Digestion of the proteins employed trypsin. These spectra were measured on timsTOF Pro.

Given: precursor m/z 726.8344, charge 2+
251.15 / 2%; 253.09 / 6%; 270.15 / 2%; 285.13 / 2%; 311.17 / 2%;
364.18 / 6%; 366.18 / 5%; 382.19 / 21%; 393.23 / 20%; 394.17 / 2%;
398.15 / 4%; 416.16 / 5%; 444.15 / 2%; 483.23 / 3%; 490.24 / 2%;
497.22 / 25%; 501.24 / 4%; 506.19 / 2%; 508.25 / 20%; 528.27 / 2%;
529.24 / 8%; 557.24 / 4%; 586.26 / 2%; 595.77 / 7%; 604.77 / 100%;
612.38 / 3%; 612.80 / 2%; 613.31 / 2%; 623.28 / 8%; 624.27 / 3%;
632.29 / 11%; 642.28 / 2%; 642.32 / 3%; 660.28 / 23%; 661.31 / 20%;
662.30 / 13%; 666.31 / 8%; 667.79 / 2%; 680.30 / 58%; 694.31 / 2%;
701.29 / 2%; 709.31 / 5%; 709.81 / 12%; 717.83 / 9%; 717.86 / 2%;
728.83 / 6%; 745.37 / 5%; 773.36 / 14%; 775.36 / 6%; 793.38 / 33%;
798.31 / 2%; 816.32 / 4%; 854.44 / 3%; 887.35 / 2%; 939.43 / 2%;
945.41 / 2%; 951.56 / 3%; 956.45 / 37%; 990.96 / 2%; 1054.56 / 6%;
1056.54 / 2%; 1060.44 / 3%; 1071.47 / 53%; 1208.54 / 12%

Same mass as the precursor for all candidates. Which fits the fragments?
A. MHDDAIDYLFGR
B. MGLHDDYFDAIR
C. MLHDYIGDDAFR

Choose C, MLHDYIGDDAFR. The counts of b and y ions that match are 2 for A, 1 for B and 16 for C.

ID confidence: very high
Annotation:
* 604.77 = y10++
* 680.30 = y6
* 1071.47 = y9
* 956.45 = y8
* 793.38 = y7
* 497.22 = b4
* 660.28 = b5
* 382.19 = b3
* 661.31 = y11++
* 508.25 = y4
* 393.23 = y3
* 773.36 = b6
* 1208.54 = y10
* 632.29 = a5
* 717.83 = prec-H2O++
* 623.28 = y5
* 529.24 = internal-LHDY
* 595.77 = y10-H2O++
* 253.09 = internal-HD
* 364.18 = b3-H2O
* 366.18 = internal-LHD
* 745.37 = a6
* 416.16 = internal-HDY
* 557.24 = b10-H2O++
* 1060.44 = b9
* 945.41 = b8
* 642.28 = b5-H2O
* 490.24 = y4-H2O
* 939.43 = y8-NH3